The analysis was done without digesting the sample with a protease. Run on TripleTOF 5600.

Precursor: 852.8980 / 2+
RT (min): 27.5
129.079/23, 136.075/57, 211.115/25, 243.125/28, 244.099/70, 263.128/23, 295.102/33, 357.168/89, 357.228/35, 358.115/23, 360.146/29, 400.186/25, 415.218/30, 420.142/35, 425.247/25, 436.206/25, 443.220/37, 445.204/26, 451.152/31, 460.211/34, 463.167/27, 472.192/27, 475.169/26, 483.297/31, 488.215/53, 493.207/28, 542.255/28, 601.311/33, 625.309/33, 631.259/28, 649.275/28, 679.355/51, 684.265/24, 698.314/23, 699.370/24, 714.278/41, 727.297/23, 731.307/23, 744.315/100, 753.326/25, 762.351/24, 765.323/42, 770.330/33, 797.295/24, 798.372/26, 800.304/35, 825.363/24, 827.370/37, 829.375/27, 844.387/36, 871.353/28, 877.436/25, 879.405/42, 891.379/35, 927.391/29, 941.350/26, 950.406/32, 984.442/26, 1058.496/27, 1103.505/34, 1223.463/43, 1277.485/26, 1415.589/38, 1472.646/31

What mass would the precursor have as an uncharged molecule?
1703.781 Da. Working: subtract the proton mass 1.00728 from the m/z, then multiply by 2.

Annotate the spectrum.
762.35 -> y8, 357.17 -> b3, 488.22 -> b4, 601.31 -> b5, 844.39 -> b7, 1058.50 -> b9, 1415.59 -> b13, 1472.65 -> b14, 443.22 -> y5-H2O, 744.32 -> y8-H2O, 698.31 -> b6-NH3, 827.37 -> b7-NH3

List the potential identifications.
LQDMINEVDADGNGTI - near certain, 99%